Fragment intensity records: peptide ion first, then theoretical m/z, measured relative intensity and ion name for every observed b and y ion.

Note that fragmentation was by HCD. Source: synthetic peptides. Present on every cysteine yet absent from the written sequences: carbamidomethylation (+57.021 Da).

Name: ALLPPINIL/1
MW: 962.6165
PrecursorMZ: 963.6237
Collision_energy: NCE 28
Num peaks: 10
185.128 1 b2
298.213 2 b3
395.265 2 b4
492.318 1 b5
569.366 3 y5
605.402 2 b6
666.419 100 y6
719.445 6 b7
779.503 5 y7
832.529 6 b8

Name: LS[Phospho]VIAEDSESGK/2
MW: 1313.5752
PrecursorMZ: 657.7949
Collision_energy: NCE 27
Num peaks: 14
147.113 8 y1
204.134 3 y2
281.090 8 b2
291.166 7 y3
380.158 6 b3
420.209 3 y4
468.219 4 y9^2
493.242 4 b4
507.241 7 y5
622.268 15 y6
751.310 31 y7
822.348 100 y8
935.432 48 y9
1034.500 14 y10

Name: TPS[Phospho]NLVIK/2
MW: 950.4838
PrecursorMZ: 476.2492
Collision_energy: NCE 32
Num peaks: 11
147.113 48 y1
199.108 13 b2
260.197 32 y2
359.265 11 y3
425.725 100 y7^2
472.349 4 y4
480.149 5 b4
586.392 7 y5
593.233 13 b5
692.302 5 b6
753.391 6 y6

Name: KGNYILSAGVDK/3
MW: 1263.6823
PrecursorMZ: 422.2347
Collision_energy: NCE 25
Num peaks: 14
147.113 6 y1
245.137 2 y5^2
262.140 15 y2
288.661 4 b5^2
300.167 3 b3
345.203 3 b6^2
361.208 3 y3
388.719 2 b7^2
418.230 29 y4
463.230 54 b4
489.267 22 y5
576.299 100 y6
689.383 50 y7
776.430 2 b7

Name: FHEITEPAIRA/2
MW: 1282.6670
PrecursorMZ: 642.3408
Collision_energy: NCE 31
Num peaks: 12
246.156 2 y2
285.135 100 b2
414.177 58 b3
527.261 9 b4
527.330 30 y5
568.807 46 y10^2
597.817 2 b10^2
628.309 3 b5
656.373 12 y6
757.420 44 y7
870.504 50 y8
999.547 94 y9